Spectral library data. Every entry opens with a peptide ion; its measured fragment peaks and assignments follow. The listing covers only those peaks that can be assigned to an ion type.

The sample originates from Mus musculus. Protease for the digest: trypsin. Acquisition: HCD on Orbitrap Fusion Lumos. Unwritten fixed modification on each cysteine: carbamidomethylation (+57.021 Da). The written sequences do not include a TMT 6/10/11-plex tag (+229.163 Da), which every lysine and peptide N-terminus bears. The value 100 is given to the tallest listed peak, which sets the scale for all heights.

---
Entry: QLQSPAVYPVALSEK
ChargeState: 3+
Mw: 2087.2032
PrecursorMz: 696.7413
m_z: [136.076, 169.097, 169.133, 197.128, 230.170, 261.123, 268.165, 358.228, 376.275, 471.312, 505.317, 592.350, 599.371, 658.409, 668.391, 686.403, 705.434, 765.443, 776.470, 826.497, 854.492, 875.542, 925.565, 953.560, 972.593, 1116.623]
y: [39, 11, 35, 32, 65, 7, 39, 24, 55, 23, 28, 81, 47, 12, 26, 65, 43, 9, 52, 17, 100, 13, 24, 77, 41, 30]
ion: ["imm. Y", "int. PA", "int. PV-28", "int. PV", "intact tag", "int. YP", "int. PAV", "b1", "y1", "b2", "y2", "y3", "b3", "a4", "b4-18", "b4", "y4", "b5-18", "y5", "a6", "b6", "y6", "a7", "b7", "y7", "b8"]
Confidence: confident, 99%

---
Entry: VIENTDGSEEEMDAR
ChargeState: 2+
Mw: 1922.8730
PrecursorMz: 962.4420
m_z: [158.092, 175.119, 229.129, 230.170, 241.081, 246.156, 259.092, 301.244, 329.238, 344.157, 361.182, 414.329, 442.322, 492.224, 571.365, 621.266, 685.409, 750.308, 786.460, 901.483, 958.504, 1005.398, 1023.403, 1045.538, 1146.580, 1174.582, 1353.517, 1595.650]
y: [9, 22, 12, 72, 7, 100, 4, 42, 54, 4, 4, 6, 22, 10, 21, 7, 14, 7, 6, 15, 5, 4, 42, 7, 4, 7, 4, 5]
ion: ["y1-17", "y1", "y2-17", "intact tag", "int. EE-18", "y2", "int. EE", "a1", "b1", "y3-17", "y3", "a2", "b2", "y4", "b3", "y5", "b4", "y6", "b5", "b6", "b7", "y9-18", "y9", "b8", "a9", "b9", "y12", "y14"]
Confidence: confident, 99%

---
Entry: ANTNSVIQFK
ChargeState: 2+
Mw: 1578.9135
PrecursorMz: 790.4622
m_z: [230.170, 273.212, 301.207, 376.275, 415.250, 488.302, 516.298, 523.344, 630.342, 634.377, 651.402, 689.379, 717.372, 764.488, 781.948, 788.446, 816.439, 929.524, 950.590, 1057.587, 1204.651]
y: [100, 9, 14, 35, 11, 6, 8, 20, 10, 5, 16, 11, 26, 10, 16, 16, 30, 17, 8, 9, 5]
ion: ["intact tag", "a1", "b1", "y1", "b2", "a3", "b3", "y2", "b4", "y3-17", "y3", "a5", "b5", "y4", "parent-17^2", "a6", "b6", "b7", "y6", "b8", "b9"]
Confidence: confident, 99%